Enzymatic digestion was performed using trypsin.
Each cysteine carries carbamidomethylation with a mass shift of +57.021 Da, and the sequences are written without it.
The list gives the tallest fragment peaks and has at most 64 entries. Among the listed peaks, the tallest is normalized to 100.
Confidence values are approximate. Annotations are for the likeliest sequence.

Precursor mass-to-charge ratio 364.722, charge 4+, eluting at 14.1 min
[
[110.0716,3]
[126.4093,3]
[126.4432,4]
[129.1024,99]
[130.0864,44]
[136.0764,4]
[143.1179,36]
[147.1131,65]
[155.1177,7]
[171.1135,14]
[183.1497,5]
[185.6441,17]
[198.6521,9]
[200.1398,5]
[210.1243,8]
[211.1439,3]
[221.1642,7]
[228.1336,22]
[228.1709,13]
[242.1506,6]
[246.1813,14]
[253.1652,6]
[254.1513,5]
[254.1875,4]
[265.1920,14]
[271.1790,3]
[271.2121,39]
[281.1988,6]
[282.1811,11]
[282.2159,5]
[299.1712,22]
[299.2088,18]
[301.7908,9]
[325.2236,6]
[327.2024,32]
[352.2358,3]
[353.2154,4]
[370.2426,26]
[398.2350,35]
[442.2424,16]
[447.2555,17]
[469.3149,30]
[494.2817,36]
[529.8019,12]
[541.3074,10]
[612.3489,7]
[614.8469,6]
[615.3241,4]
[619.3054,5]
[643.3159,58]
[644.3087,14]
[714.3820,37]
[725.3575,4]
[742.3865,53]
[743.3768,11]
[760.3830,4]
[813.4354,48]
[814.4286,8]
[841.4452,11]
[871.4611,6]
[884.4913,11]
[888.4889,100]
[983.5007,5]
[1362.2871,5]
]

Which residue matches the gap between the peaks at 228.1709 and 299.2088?
Observed 71.0379, residue mass 71.0371, matched to alanine (A).

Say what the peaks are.
147.1131 y1 +K, 246.1813 y2 +V, 447.2555 y4 +SN, 619.3054 y6 +GD, 888.4889 y8 +LR, 494.2817 y9 2+ +V, 529.8019 y10 2+ +A, 614.8469 y12 2+ +AV, 228.1709 b2 +VK, 299.2088 b3 +A, 469.3149 b5 +VA, 129.1024 y1-H2O, 130.0864 y1-NH3, 871.4611 y8-NH3, 211.1439 b2-NH3, 281.1988 b3-H2O, 282.1811 b3-NH3, 271.2121 a3, 242.1506 internal AVA, 370.2426 internal KAVA, 442.2424 internal LRGD

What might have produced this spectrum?
VKAVAVLRGDSNVK
Assignment confidence: 0.99

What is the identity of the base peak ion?
m/z: 888.4889 | Ion: y8 | Description: the last 8 residues (LRGDSNVK), charge 1+